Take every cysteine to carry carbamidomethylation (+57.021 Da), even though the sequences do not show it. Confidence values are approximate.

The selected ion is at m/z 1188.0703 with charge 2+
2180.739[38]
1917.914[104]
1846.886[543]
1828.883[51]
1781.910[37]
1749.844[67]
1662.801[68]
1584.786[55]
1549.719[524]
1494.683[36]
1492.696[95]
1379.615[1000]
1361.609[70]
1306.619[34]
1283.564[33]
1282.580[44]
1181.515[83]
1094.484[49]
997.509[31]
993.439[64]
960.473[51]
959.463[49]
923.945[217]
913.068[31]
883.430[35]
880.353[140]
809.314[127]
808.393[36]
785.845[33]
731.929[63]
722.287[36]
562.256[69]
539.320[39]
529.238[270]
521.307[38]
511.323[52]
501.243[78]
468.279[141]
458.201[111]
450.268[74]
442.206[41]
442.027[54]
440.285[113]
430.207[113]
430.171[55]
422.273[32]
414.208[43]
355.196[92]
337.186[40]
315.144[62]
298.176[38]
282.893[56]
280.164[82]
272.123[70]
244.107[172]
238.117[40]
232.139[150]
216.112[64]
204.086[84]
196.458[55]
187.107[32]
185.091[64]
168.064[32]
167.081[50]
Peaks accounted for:
y(2) +GR	232.14
y(5) +SQD	562.26
y(6) +C	722.29
y(7) +S	809.31
y(8) +A	880.35
y(9) +I	993.44
y(10) +T	1094.48
y(11) +S	1181.52
y(13) +PT	1379.62
y(14) +L	1492.70
y(15) +G	1549.72
y(16) +I	1662.80
y(17) +S	1749.84
y(18) +P	1846.89
y(18)++	923.95
y(19) +A	1917.91
y(19)++	959.46
b(3) +DVG	272.12
b(4) +W	458.20
b(5) +A	529.24
b(9)	883.43
y(13)-H2O	1361.61
y(18)-H2O	1828.88
b(8)-H2O	808.39
a(2)	187.11
a(4)	430.21
a(5)	501.24
PS-H2O internal	167.08
PS internal	185.09
GW-CO internal	216.11
GW internal	244.11
PSI-H2O internal	280.16
PSI internal	298.18
GWA internal	315.14
PSIG internal	355.20
WAPS internal	442.21
PSIGL internal	468.28
Peptide matches: {"DVGWAPSIGLPTSTIASCSQDGR": "99%"}
Modified residues: only the fixed ones
Theoretical neutral mass: 2374.1223 Da
Error: +1.6 ppm
Neutral mass: 2374.126 Da
Order taken from the database: D1-G3, P11-T12, S19-D21, G22-R23

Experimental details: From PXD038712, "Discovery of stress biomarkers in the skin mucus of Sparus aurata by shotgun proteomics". In terms of species, the sample is from Sparus aurata. The sample: material: skin mucus; treatment: hypoxia. The digestion used trypsin. Instrument for these spectra: Q Exactive.